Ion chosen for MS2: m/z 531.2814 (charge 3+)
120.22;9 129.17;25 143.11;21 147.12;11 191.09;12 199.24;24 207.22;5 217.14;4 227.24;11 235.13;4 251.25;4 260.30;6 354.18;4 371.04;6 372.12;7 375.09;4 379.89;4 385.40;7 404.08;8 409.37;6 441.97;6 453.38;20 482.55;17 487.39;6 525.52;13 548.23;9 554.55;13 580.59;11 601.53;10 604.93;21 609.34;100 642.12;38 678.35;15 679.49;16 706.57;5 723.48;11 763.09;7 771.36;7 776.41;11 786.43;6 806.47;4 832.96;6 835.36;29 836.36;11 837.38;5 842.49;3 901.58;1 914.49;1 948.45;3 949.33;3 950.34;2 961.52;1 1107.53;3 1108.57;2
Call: FSHLGPFKDATMLK
Estimated confidence: 99%
Elemental formula: C74H114N18O19S
Mass error: -0.3 ppm
Bonds covered: 8 of 13
From protein: Cadherin 18 (Cdh18, E9Q9Q6)
Taxon: Mus musculus
Measured neutral mass: 1590.822 Da
Order taken from the database: F1-S2, G5-F7, D9-T11
Interpreted peaks: y1-H2O = 129.17; y12 3+ = 453.38; y13 3+ or b13 3+ = 482.55; y12 2+ = 679.49; y6 = 678.35; prec-H2O 3+ = 525.52; y10 2+ = 554.55; y1 = 147.12; b11 2+ = 601.53; immonium F = 120.22; y7 2+ = 404.08; b3 = 372.12; y2 = 260.30; b7 = 786.43; a2 = 207.22; b2-H2O = 217.14; b3-H2O = 354.18; b2 = 235.13; y7 = 806.47; y10 = 1107.53; b8 = 914.49

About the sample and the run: The sample material stems from Mus musculus. Sample details: strain: Swiss; material: brain synaptic membrane fraction; time: postnatal day 15. Proteolytic enzyme: trypsin. Recorded with HCD fragmentation (instrument: Orbitrap Fusion). Fragment m/z values are accurate only to about 0.5.